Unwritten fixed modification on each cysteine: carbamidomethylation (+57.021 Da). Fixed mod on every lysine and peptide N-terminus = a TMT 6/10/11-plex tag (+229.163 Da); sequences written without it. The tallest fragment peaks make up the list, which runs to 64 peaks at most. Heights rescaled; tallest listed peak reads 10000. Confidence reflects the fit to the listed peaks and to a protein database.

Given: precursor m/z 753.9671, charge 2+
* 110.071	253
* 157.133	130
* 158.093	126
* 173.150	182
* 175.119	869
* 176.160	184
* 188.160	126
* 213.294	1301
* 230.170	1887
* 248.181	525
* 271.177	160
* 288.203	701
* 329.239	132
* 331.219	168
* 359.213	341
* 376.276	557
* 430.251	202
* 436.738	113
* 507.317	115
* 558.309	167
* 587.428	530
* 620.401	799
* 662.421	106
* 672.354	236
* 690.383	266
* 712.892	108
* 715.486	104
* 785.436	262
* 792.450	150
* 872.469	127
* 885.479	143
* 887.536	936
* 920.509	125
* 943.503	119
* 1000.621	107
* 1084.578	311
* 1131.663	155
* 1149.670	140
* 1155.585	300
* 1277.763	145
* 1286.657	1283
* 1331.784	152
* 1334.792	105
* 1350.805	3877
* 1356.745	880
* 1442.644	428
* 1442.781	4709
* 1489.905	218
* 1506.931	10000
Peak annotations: 230.170 whole tag; 359.213 y4-H2O 2+; 376.276 y1; 507.317 y2; 587.428 b1; 620.401 y3; 715.486 b2; 792.450 y5; 887.536 b4; 920.509 y6; 1000.621 b5; 1131.663 b6; 1506.931 precursor
Best candidate: KQGDLMK 0.90
Molecular formula: C58[13C]12H122N13[15N]3O17S | Mass error: -0.8 ppm | Share of listed intensity explained: 45% | Species: Homo sapiens | Precursor neutral mass: 1505.920 Da | Order not fixed by the main ion series: G3-D4

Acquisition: organism=Homo sapiens. Recorded for this sample: material: esophageal biopsy; multiplexed: Barrett's esophagus, paired adjacent normal and non-Barrett's control biopsies. Protease: trypsin. MS used: Q Exactive HF-X. Note that fragments of known charge are reported as if singly charged.